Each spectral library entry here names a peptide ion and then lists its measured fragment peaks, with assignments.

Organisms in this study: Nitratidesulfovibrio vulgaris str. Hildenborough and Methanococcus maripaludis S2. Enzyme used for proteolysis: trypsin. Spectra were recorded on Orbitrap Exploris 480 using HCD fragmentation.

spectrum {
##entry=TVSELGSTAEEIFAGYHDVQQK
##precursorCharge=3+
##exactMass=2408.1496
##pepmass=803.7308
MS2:
101.071   5% imm. Q
129.102   5% y_1-H2O
147.113   4% y_1
173.129   100% a_2
189.087   7% int(ST)
201.124   37% b_2
217.083   21% int(SE)
258.145   5% y_2-NH3
270.147   5% b_3-H2O
275.172   5% y_2
288.156   8% b_3
330.168   8% int(SEL)
386.207   5% y_3-NH3
399.189   12% b_4-H2O
403.233   6% y_3
413.208   4%
417.201   10% b_4
502.297   10% y_4
512.277   4% b_5-H2O
575.233   4%
596.796   4% y_10^2
617.328   8% y_5
688.320   6%
754.388   12% y_6
782.376   5% y_13^2
817.903   8% y_14^2
868.422   7% y_15^2
868.921   10% y_15^2 iso1
911.938   8% y_16^2
917.446   6% y_7
931.447   5% y_17-H2O^2
940.449   33% y_17^2
974.474   26% y_8
996.993   16% y_18^2
1045.511   23% y_9
1105.037   22% y_20^2
1192.581   32% y_10
1305.668   10% y_11
1434.709   7% y_12
1563.757   6% y_13
}
Match probability: 99%

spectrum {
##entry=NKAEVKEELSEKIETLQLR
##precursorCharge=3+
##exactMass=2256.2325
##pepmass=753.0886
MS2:
110.072   11%
129.103   83%
136.076   11%
143.118   29%
147.113   9%
171.114   10%
175.119   12% y_1
209.092   20%
226.119   26% b_2-NH3
243.146   16% b_2
314.184   15% b_3
443.229   13% b_4
500.811   13% y_8^2
542.293   10% b_5
550.314   9%
630.397   22% y_5
665.399   9% y_11^2
693.367   17% b_12^2
715.075   14% y_18^3
718.401   15%
741.412   17%
747.089   13% parent-H2O^3
747.413   56% parent-NH3^3
749.913   15% b_13^2
759.438   54% y_6
794.438   9% y_13^2
858.482   23% y_14^2
872.523   54% y_7
894.493   9%
908.019   27% y_15^2
947.087   20%
963.537   10% y_16-H2O^2
972.540   42% y_16^2
999.045   8% y_17-H2O^2
999.562   8%
1000.618   15% y_8
1008.058   100% y_17^2
1129.659   8% y_9
1216.689   13% y_10
1257.657   10%
}
Match probability: 99%

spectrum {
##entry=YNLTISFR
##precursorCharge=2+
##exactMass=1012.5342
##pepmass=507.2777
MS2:
110.072   4%
120.081   6% imm. F
129.103   3%
136.076   100% imm. Y
147.045   4%
175.120   11% y_1
187.144   3% int(LT-CO)
200.140   4%
215.140   3% int(LT)
233.093   23%
250.120   10% a_2
261.088   16% b_2-NH3
278.114   58% b_2
305.161   4% y_2-NH3
322.189   4% y_2
346.177   7%
374.173   4% b_3-NH3
391.200   5% b_3
392.194   7% y_3-NH3
409.222   31% y_3
429.213   3%
447.226   7%
457.210   9%
475.222   5% b_4-NH3
482.286   3%
489.758   5%
505.274   4% y_4-NH3
522.306   60% y_4
553.323   10%
623.354   85% y_5
652.391   6%
655.811   7%
712.355   5%
718.431   4% y_6-H2O
736.438   83% y_6
754.365   7%
833.456   9% y_7-NH3
850.482   35% y_7
861.449   3%
867.444   4%
}
Match probability: 99%

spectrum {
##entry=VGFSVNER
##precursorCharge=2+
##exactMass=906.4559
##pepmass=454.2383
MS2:
110.072   4%
120.081   64% imm. F
129.103   15% a_2
136.076   6%
143.082   11%
147.113   5%
157.097   13% b_2
175.120   12% y_1
177.103   4%
183.150   3%
187.145   28%
191.086   4%
197.130   3%
207.114   5% int(FS-CO)
213.088   5%
215.140   9%
235.109   4% int(FS)
278.115   4%
304.164   5% b_3
376.191   5% y_6^2
401.181   4% y_3-NH3
418.206   17% y_3
432.222   6%
473.285   13%
517.275   24% y_4
572.354   4%
579.290   7%
593.365   5%
604.307   77% b_6
666.297   4%
669.406   3%
686.354   4%
687.355   4%
688.358   7%
692.375   19%
694.404   4%
696.331   4%
751.377   34% y_6
791.390   4%
808.398   100% y_7
}
Match probability: 99%